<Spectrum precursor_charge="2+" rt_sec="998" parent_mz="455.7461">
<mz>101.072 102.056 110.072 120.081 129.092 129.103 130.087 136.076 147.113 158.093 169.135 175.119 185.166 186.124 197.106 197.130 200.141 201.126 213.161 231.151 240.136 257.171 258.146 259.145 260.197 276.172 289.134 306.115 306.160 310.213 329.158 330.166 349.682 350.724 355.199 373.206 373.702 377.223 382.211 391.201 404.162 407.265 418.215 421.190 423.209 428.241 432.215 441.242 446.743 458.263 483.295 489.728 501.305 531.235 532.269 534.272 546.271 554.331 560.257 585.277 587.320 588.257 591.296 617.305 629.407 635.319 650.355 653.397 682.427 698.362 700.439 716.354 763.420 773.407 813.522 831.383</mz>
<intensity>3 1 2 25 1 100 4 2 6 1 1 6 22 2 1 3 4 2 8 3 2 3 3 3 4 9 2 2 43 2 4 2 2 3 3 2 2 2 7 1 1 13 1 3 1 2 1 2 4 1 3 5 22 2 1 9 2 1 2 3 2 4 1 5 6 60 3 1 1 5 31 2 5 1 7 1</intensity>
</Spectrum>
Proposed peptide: FKTLDMR [very high, 99%]
PTMs: none
Formula: C40H67N11O11S
Explained intensity: 38%
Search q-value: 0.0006
Precursor neutral mass: 909.478 Da
Fragment matches:
mz,ion
120.081,F immonium
158.093,y(1)-17
175.119,y(1)
259.145,b(2)-17
276.172,b(2)
289.134,y(2)-17
306.160,y(2)
330.166,int TLD
373.206,y(6)-18^2
373.702,y(6)-17^2
377.223,b(3)
382.211,y(6)^2
404.162,y(3)-17
421.190,y(3)
446.743,prec-18^2
458.263,int KTLD
534.272,y(4)
587.320,b(5)-18
617.305,y(5)-18
635.319,y(5)
763.420,y(6)

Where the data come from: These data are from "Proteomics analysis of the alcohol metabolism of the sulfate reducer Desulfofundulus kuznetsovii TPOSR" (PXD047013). The sample originates from Desulfofundulus sp. TPOSR. Sample details: strain: TPOSR (DSM 110707); genome: GCF_011393055.1; material: cells; treatment: lactate (20 mM) as electron donor; time: mid-exponential phase. The proteins were cleaved with trypsin. Precursors were fragmented using HCD; instrument: Orbitrap Exploris 480.